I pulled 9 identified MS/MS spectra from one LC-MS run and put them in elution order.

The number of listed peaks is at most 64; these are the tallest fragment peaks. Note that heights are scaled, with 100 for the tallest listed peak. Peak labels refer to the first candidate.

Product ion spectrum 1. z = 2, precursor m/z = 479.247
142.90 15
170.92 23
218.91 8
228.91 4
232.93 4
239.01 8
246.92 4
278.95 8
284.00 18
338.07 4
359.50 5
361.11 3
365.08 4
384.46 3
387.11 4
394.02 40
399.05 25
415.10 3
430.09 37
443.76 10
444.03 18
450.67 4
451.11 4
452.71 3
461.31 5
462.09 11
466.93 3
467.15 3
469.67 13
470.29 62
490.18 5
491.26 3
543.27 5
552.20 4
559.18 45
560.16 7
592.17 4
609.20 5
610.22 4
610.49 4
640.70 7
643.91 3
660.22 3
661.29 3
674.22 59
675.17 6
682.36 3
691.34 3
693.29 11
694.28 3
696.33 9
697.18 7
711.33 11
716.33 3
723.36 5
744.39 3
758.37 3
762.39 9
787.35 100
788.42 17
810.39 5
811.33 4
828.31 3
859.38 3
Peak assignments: y4 at 462.09; y5 at 559.18; y6 at 674.22; y7 at 787.35; y7++ at 394.02; b2 at 170.92; b3 at 284.00; b4 at 399.05; y4-H2O at 444.03; a2 at 142.90; parent-H2O++ at 470.29; y5 isotope at 560.16; y6 isotope at 675.17; y7 isotope at 788.42
Proposed peptide: GILDPEDAK (99%)
Intensity explained: 62%
Bond coverage: 4 of 8
Neutral mass: 956.479 Da

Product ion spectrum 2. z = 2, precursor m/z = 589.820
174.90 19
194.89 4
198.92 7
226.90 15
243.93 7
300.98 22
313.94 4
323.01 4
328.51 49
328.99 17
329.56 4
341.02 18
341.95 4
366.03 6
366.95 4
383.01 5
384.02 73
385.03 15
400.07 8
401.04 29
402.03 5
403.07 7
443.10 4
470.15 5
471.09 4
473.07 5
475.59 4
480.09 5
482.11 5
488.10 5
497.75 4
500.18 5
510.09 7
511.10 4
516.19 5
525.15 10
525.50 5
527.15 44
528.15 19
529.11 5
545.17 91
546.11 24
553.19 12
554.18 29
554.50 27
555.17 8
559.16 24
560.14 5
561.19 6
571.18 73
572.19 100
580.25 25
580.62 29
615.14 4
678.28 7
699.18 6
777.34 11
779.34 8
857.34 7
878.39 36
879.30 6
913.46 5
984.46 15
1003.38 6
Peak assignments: y3 at 300.98; y4 at 400.07; y8 at 913.46; y9 at 984.46; b2 at 194.89; b5 at 480.09; b7 at 779.34; b8 at 878.39; parent-H2O++ at 580.62; b8 isotope at 879.30
Proposed peptide: GHADVLWVPGK (90%)
Intensity explained: 13%
Bond coverage: 5 of 10
Neutral mass: 1177.625 Da

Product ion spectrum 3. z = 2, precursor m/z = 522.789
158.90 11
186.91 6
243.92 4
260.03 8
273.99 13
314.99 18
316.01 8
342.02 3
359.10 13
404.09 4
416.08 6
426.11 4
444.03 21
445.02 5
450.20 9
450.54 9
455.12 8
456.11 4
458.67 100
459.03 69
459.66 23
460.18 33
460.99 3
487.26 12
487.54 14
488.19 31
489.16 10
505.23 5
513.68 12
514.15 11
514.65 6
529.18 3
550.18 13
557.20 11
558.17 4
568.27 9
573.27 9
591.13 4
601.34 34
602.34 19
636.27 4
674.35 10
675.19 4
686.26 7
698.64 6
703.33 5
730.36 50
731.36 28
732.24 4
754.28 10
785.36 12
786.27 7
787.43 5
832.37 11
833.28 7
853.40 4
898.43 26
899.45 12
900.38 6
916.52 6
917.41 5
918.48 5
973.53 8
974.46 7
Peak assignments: y2 at 260.03; y3 at 359.10; y4 at 488.19; y5 at 601.34; y6 at 730.36; y7 at 916.52; y7++ at 458.67; y8 at 973.53; y8++ at 487.26; b3 at 314.99; b4 at 444.03; b5 at 557.20; b6 at 686.26; b7 at 785.36; b8 at 898.43; b4-H2O at 426.11; a4 at 416.08; a5 at 529.18; parent-H2O++ at 513.68; imm. W at 158.90; b4 isotope at 445.02; y4 isotope at 489.16; b5 isotope at 558.17; y6 isotope at 731.36; b7 isotope at 786.27
Proposed peptide: AGWELEVIK (99%)
Intensity explained: 53%
Bond coverage: 8 of 8
Neutral mass: 1043.563 Da

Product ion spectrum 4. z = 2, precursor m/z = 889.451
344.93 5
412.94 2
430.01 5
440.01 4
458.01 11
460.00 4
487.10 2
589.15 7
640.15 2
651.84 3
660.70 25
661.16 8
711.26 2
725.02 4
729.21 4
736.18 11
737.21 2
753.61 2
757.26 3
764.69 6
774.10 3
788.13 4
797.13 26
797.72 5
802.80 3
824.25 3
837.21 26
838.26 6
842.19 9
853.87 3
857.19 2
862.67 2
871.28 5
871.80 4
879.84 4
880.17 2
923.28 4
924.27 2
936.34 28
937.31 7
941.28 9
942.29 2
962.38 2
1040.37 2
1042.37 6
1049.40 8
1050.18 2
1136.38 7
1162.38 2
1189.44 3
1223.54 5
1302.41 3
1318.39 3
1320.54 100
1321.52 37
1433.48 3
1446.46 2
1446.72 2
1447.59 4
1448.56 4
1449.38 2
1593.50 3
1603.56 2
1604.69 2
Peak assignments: y3 at 344.93; y4 at 460.00; y5 at 589.15; y6 at 736.18; y7 at 837.21; y8 at 936.34; y9 at 1049.40; y10 at 1136.38; y11 at 1223.54; y12 at 1320.54; y12++ at 660.70; y15++ at 797.13; y16++ at 853.87; b5 at 458.01; b8 at 729.21; b9 at 842.19; b10 at 941.28; b11 at 1042.37; b12 at 1189.44; b13 at 1318.39; b14 at 1433.48; b16 at 1603.56; y12-H2O at 1302.41; b5-H2O at 440.01; b9-H2O at 824.25; b10-H2O at 923.28; a5 at 430.01; y6 isotope at 737.21; y7 isotope at 838.26; b10-H2O isotope at 924.27; y8 isotope at 937.31; b10 isotope at 942.29; y12 isotope at 1321.52; b16 isotope at 1604.69
Proposed peptide: AISGEPSSIVTFEDGLR (99%)
Intensity explained: 80%
Bond coverage: 13 of 16
Neutral mass: 1776.887 Da

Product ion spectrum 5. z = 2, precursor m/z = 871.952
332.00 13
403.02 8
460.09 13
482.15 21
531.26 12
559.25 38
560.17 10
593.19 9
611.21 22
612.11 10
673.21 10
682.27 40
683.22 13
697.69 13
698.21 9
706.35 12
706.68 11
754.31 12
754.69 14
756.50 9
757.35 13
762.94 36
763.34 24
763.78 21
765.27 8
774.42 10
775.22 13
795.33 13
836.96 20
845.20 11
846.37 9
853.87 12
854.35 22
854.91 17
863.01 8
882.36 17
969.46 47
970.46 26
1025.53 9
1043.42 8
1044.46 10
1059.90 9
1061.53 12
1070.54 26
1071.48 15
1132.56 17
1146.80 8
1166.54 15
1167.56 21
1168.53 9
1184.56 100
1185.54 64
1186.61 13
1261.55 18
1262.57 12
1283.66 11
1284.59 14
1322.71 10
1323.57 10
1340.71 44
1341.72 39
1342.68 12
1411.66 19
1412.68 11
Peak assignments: y4 at 482.15; y5 at 611.21; y6 at 682.27; y7 at 795.33; y8 at 882.36; y9 at 969.46; y10 at 1070.54; y11 at 1184.56; y12 at 1283.66; y13 at 1340.71; y14 at 1411.66; y14++ at 706.35; y15++ at 762.94; b3 at 332.00; b5 at 460.09; b6 at 559.25; b7 at 673.21; b8 at 774.42; b11 at 1061.53; b12 at 1132.56; b13 at 1261.55; y11-H2O at 1166.54; y13-NH3 at 1323.57; b8-NH3 at 757.35; b11-H2O at 1043.42; b11-NH3 at 1044.46; a6 at 531.26; y5-H2O or y11++ at 593.19; parent-H2O++ at 863.01; b6 isotope at 560.17; y5 isotope at 612.11; y6 isotope at 683.22; y9 isotope at 970.46; y10 isotope at 1071.48; y11 isotope at 1185.54; b13 isotope at 1262.57; y13 isotope at 1341.72; y14 isotope at 1412.68
Proposed peptide: AFLAGVNTSSLAETFSK (99%)
Intensity explained: 71%
Bond coverage: 12 of 16
Neutral mass: 1741.889 Da

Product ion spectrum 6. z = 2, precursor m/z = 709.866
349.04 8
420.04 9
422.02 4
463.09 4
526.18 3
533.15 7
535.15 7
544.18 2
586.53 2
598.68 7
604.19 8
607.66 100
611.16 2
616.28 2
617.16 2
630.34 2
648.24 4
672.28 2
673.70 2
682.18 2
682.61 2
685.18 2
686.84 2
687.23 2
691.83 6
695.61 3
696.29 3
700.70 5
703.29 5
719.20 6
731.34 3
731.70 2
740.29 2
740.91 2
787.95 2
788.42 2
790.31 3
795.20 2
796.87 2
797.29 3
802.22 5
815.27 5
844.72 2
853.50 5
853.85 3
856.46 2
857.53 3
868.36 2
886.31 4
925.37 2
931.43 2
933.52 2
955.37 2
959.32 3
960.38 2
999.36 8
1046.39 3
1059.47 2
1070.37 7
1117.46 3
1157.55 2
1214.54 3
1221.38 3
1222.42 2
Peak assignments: y3 at 349.04; y4 at 420.04; y5 at 533.15; y6 at 604.19; y7 at 703.29; y9 at 931.43; y10 at 1046.39; y11 at 1117.46; y12 at 1214.54; y12++ at 607.66; b6 at 617.16; b8 at 815.27; b9 at 886.31; b10 at 999.36; b11 at 1070.37; b8-H2O at 797.29; b9-H2O at 868.36; parent-H2O++ at 700.70
Proposed peptide: GFPADEVVALASSR (99%)
Intensity explained: 59%
Bond coverage: 10 of 13
Neutral mass: 1417.717 Da

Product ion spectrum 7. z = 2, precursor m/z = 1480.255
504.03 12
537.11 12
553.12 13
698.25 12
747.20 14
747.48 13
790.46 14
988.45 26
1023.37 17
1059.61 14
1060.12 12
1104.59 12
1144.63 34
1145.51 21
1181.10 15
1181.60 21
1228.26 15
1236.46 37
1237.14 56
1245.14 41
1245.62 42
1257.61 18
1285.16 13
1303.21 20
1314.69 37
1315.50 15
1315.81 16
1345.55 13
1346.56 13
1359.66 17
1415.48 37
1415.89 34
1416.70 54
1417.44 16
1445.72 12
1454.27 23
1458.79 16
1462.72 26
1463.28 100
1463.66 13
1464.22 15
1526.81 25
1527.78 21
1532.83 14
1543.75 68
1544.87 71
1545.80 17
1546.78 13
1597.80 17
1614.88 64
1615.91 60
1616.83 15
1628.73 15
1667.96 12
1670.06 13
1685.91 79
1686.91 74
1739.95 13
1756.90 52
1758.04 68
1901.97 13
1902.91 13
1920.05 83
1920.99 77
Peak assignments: y7 at 747.48; y9 at 988.45; y11 at 1144.63; y13 at 1314.69; y14 at 1415.89; y16 at 1543.75; y17 at 1614.88; y18 at 1685.91; y19 at 1756.90; y20 at 1920.05; y22++ at 1059.61; y25++ at 1181.60; y26++ at 1245.62; y28++ at 1359.66; b13 at 1345.55; b14 at 1416.70; b16 at 1544.87; y17-NH3 at 1597.80; y18-H2O at 1667.96; y19-NH3 at 1739.95; y20-H2O at 1901.97; b10-NH3 at 1023.37; b12-NH3 at 1257.61; b17-NH3 at 1628.73; a15 at 1445.72; y16-NH3 or b16-H2O at 1526.81; y11 isotope at 1145.51; y13 isotope at 1315.50; b13 isotope at 1346.56; b16 isotope at 1545.80; y17 isotope at 1615.91; y18 isotope at 1686.91; y19 isotope at 1758.04; y20-H2O isotope at 1902.91; y20 isotope at 1920.99
Proposed peptide: NQIDQGADVVYAAAGATGLGVLQTAADNKK (99%)
Intensity explained: 66%
Bond coverage: 14 of 29
Neutral mass: 2958.495 Da

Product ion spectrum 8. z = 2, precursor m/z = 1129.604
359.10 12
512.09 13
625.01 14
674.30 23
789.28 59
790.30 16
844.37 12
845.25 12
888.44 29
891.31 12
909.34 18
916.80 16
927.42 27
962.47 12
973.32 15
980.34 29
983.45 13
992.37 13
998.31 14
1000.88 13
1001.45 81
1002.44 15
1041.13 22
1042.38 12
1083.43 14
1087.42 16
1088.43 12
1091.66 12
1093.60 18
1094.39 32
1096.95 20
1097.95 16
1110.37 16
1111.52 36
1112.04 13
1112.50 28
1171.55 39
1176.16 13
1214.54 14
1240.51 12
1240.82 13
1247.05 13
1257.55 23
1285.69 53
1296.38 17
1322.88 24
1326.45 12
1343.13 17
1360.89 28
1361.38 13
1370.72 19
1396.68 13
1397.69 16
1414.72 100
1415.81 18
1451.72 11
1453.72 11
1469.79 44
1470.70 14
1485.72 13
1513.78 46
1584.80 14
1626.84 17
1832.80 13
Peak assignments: y7 at 674.30; y8 at 789.28; y9 at 888.44; y10 at 1001.45; y12 at 1171.55; y13 at 1285.69; y14 at 1414.72; y15 at 1513.78; y16 at 1626.84; y22++ at 1094.39; b9 at 844.37; b10 at 973.32; b11 at 1087.42; b13 at 1257.55; b14 at 1370.72; b15 at 1469.79; b16 at 1584.80; y10-H2O at 983.45; y14-H2O at 1396.68; y14-NH3 at 1397.69; b13-NH3 at 1240.51; b15-H2O at 1451.72; y8 isotope at 790.30; y10 isotope at 1002.44; b11 isotope at 1088.43; y14 isotope at 1415.81; b15 isotope at 1470.70
Proposed peptide: ADAIGGFLVENGILVDANGTALK (99%)
Intensity explained: 55%
Bond coverage: 10 of 22
Neutral mass: 2257.193 Da

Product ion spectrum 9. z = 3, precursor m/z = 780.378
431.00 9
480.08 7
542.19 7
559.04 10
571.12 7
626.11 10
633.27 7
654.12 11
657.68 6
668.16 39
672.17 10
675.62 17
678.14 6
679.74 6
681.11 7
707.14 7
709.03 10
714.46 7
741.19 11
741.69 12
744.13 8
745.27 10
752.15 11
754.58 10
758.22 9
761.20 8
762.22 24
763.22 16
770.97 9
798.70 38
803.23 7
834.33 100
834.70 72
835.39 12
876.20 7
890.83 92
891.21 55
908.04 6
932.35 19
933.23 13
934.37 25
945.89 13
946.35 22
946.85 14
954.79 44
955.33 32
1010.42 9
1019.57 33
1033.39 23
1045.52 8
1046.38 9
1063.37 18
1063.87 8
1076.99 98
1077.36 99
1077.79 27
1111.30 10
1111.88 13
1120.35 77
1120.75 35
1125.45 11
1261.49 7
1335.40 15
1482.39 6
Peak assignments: y7 at 803.23; y10++ at 559.04; y13++ at 741.19; y14++ at 798.70; y15++ at 834.33; y16++ at 890.83; y17++ at 954.79; y18++ at 1019.57; y19++ at 1077.36; y20++ at 1120.35; b4 at 431.00; b6 at 672.17; b5-NH3 at 542.19
Proposed peptide: VSDEQLADMSFSLLDHIGFSK (99%)
Intensity explained: 39%
Bond coverage: 10 of 20
Neutral mass: 2338.112 Da

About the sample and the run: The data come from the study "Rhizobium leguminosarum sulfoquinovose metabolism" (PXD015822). The material is from Rhizobium cf. leguminosarum. Digested with trypsin. Spectra were recorded on LTQ Orbitrap Elite using CID fragmentation. Low-resolution MS/MS; allow 0.5 m/z on fragment masses.